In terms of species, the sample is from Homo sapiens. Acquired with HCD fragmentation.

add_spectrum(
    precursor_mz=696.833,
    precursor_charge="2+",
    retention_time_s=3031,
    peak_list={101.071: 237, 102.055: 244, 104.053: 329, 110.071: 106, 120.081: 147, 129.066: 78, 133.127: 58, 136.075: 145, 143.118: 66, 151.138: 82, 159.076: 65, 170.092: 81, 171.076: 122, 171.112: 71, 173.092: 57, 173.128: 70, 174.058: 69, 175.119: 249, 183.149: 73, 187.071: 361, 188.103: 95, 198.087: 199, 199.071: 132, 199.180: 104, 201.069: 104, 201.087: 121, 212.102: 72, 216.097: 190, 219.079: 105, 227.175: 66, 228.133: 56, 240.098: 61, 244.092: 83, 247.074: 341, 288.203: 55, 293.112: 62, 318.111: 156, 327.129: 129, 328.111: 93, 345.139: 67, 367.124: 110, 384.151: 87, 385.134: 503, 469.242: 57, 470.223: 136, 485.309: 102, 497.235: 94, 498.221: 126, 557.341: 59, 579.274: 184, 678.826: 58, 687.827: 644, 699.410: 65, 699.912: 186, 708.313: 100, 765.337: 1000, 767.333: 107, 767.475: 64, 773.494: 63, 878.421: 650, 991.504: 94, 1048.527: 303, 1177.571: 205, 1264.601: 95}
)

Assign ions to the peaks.
175.119 y1+ +R
288.203 y2+ +I
579.274 y4+ +C[+57.0215]M
708.313 y5+ +E
765.337 y6+ +G
878.421 y7+ +L
991.504 y8+ +L
1048.527 y9+ +G
1177.571 y10+ +E
1264.601 y11+ +S
216.097 b2+ +QS
345.139 b3+ +E
198.087 b2-H2O+
199.071 b2-NH3+
327.129 b3-H2O+
328.111 b3-NH3+
384.151 b4-H2O+
385.134 b4-NH3+
497.235 b5-H2O+
498.221 b5-NH3+
101.071 a1+
188.103 a2+
687.827 precursor-H2O++
143.118 int. GL-CO
159.076 int. EG-CO
171.112 int. GL
187.071 int. EG
199.180 int. LL-CO
227.175 int. LL
102.055 immonium E
104.053 immonium M

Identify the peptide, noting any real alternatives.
{"QSEGLLGEC[+57.0215]MIR": 0.99}